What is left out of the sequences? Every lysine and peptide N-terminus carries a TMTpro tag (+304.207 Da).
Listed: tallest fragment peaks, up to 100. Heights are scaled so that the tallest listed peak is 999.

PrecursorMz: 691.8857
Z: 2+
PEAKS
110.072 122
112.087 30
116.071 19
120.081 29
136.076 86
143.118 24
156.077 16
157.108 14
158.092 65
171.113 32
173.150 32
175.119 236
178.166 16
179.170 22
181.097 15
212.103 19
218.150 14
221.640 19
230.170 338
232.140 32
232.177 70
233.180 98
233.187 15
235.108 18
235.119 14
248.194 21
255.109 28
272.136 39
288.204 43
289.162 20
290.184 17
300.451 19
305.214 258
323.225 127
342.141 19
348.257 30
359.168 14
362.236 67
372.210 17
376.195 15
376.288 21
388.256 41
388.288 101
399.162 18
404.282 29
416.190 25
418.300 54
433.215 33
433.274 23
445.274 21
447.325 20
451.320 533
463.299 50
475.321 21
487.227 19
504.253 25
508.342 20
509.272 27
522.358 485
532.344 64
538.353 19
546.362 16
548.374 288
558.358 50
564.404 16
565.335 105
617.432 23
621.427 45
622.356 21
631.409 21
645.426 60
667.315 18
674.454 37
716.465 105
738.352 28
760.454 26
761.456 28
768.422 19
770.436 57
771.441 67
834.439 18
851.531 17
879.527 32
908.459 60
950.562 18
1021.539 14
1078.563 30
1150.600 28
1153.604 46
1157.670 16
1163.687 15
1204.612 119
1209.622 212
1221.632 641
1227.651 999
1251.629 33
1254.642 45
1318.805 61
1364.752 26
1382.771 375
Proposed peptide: GLGLAYAGSNR
How sure: strong, 90%
Mods: only the fixed ones; Calculated monoisotopic mass: 1381.7639 Da; Mass error: -5.1 ppm; Backbone bonds with an ion: 10 of 10; From protein: 26S proteasome non-ATPase regulatory subunit 2 (PSMD2, Q13200); Location: 484-494; Organism: Homo sapiens
Fragment ions: 112.087 (Imm-R-NH3) | 136.076 (Imm-Y) | 157.108 (y1-H2O) | 158.092 (y1-NH3) | 175.119 (y1) | 272.136 (y2-NH3) | 289.162 (y2) | 305.214 (tag ion) | 359.168 (y3-NH3) | 362.236 (b1) | 376.195 (y3) | 416.190 (y4-NH3) | 433.215 (y4) | 447.325 (a2) | 475.321 (b2) | 487.227 (y5-NH3) | 504.253 (y5) | 532.344 (b3) | 617.432 (a4) | 645.426 (b4) | 667.315 (y6) | 716.465 (b5) | 738.352 (y7) | 851.531 (a6) | 879.527 (b6) | 908.459 (y9) | 950.562 (b7) | 1021.539 (y10) | 1382.771 (precursor)

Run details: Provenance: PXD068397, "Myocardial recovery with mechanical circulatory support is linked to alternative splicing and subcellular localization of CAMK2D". Derived from Homo sapiens. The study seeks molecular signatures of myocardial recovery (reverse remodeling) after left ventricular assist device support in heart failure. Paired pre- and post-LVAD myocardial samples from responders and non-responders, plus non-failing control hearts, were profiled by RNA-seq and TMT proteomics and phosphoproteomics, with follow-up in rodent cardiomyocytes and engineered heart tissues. Digestion was done with trypsin. MS/MS acquired on Q Exactive HF-X. Multiply charged fragments may be listed at their singly charged m/z, since the data were charge-deconvoluted.